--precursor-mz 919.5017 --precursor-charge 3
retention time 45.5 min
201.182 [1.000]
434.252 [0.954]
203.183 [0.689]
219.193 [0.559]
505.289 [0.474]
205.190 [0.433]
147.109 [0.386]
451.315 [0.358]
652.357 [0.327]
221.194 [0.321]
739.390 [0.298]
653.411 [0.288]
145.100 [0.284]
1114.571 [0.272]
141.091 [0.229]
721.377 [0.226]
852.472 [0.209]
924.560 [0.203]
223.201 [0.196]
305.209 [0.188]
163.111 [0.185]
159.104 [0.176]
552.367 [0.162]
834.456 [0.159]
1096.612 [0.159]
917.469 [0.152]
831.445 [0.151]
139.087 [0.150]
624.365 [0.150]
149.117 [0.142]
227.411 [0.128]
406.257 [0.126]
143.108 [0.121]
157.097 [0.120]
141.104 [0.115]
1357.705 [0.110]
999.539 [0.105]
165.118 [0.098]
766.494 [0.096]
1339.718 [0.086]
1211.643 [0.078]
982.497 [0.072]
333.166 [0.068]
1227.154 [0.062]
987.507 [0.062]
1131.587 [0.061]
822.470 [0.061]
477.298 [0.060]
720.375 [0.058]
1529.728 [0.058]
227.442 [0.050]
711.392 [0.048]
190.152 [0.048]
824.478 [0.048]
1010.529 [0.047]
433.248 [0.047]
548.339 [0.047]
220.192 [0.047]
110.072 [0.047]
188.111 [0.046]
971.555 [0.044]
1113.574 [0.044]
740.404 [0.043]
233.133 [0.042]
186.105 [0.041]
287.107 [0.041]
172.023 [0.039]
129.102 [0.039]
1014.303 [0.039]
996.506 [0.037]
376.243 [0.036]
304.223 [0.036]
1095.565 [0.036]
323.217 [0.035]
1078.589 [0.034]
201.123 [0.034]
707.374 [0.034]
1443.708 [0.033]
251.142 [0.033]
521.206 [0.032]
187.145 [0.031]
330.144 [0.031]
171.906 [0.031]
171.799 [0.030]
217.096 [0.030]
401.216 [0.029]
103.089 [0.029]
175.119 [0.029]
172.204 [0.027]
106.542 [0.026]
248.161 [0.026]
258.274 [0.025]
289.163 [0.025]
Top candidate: none found

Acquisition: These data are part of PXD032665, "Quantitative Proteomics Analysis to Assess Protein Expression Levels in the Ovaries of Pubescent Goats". The sample analysed here came from Capra hircus. Conditions of this sample: strain: Anhui white goat; material: ovary; itraq mix: prepubertal and pubertal ovaries. The protease here was trypsin. The mass spectrometer used for acquisition was Q Exactive HF.